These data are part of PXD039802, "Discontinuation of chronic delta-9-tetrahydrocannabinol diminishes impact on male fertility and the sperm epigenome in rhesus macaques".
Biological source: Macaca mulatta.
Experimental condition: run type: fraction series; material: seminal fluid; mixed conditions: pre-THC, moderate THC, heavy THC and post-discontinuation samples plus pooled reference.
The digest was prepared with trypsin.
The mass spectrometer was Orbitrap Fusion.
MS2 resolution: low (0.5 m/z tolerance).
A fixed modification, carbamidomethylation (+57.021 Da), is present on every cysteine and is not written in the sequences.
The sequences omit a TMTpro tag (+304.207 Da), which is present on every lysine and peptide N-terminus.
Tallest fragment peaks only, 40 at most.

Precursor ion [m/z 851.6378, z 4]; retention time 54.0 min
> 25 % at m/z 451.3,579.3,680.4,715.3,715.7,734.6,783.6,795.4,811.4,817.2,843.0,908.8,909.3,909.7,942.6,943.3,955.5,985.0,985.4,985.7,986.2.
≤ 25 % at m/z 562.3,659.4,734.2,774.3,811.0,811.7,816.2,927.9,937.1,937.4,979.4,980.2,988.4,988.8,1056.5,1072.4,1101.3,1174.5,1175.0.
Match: TQAVCCEDHIHCCPAGFTCDTQK, 99%
Formula: C127[13C]14H221N37[15N]4O46S5
Error: +1.5 ppm
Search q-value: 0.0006
Neutral mass: 3402.522 Da
Stretches of unproven order: T1-I10, H11-C13, P14-A15
Peak identities: 451.3 -> y1; 562.3 -> y2-NH3; 579.3 -> y2; 659.4 -> b13³⁺; 680.4 -> y3; 715.3 -> b15³⁺ or y10²⁺; 734.6 -> b16³⁺; 783.6 -> b17³⁺; 795.4 -> y4; 817.2 -> b18³⁺; 908.8 -> b12²⁺ or b20³⁺; 937.4 -> y5-H2O; 942.6 -> b21³⁺; 943.3 -> y13²⁺; 955.5 -> y5; 985.4 -> b22³⁺; 988.4 -> b13²⁺; 1056.5 -> y6; 1072.4 -> b15²⁺; 1101.3 -> b16²⁺; 1174.5 -> b17²⁺